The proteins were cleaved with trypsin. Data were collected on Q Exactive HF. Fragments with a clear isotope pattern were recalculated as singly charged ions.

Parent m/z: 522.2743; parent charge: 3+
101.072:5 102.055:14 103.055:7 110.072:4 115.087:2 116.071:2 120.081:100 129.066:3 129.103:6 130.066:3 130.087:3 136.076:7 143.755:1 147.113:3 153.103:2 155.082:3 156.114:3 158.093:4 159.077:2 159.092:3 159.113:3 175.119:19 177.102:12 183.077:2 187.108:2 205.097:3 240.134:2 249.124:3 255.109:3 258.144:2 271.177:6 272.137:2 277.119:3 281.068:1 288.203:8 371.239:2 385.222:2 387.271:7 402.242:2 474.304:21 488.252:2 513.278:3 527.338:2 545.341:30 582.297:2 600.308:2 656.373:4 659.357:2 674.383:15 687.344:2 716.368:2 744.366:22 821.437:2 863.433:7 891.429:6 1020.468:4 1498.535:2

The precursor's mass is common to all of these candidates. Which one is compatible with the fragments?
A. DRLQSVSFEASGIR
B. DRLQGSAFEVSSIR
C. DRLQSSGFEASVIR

Which one? C, DRLQSSGFEASVIR. Count the b and y ions that match: 6 for A, 5 for B and 15 for C.

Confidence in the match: secure, 99%
Assigned peaks: 175.119: y1, 288.203: y2, 387.271: y3, 474.304: y4, 545.341: y5, 674.383: y6, 821.437: y7, 272.137: b2, 385.222: b3, 513.278: b4, 600.308: b5, 687.344: b6, 744.366: b7, 891.429: b8, 1020.468: b9, 158.093: y1-NH3, 271.177: y2-NH3, 527.338: y5-H2O, 656.373: y6-H2O, 255.109: b2-NH3, 582.297: b5-H2O, 716.368: a7, 863.433: a8, 159.077: internal AS, 159.113: internal SV-CO, 177.102: internal GF-CO, 187.108: internal SV, 205.097: internal GF, 240.134: internal ASV-H2O, 249.124: internal FE-CO, 258.144: internal ASV, 277.119: internal FE, 101.072: imm. Q, 102.055: imm. E, 120.081: imm. F